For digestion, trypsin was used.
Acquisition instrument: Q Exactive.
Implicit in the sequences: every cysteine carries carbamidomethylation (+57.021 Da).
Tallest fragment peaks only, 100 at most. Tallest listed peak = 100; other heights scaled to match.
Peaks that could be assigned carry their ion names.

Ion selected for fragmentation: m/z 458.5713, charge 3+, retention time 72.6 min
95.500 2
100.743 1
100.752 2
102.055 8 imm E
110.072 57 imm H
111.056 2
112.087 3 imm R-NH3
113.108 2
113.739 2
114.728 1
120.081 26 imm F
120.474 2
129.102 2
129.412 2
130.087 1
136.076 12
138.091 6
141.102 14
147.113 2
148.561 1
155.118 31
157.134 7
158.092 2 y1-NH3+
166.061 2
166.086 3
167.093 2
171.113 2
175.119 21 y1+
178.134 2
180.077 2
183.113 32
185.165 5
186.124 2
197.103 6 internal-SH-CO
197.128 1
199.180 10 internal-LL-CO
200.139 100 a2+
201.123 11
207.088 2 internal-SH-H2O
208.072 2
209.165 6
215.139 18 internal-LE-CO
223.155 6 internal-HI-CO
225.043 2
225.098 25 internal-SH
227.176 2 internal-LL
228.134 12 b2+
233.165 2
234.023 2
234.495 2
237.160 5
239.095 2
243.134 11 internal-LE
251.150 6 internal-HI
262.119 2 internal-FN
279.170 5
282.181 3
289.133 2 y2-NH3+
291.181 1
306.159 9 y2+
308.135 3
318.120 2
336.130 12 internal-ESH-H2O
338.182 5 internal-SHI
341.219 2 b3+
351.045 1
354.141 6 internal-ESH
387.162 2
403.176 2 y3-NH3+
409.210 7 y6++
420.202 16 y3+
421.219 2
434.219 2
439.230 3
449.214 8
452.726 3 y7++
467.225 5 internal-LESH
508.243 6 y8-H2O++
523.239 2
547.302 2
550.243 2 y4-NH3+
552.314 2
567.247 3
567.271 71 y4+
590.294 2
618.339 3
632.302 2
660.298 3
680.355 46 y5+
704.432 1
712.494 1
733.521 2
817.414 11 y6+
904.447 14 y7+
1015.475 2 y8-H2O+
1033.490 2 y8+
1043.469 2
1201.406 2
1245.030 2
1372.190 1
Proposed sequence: NLLESHIFNMR
Certainty: 99%
Modified residues: none
Share of listed intensity explained: 69%
Backbone bonds with an ion: 9 of 10
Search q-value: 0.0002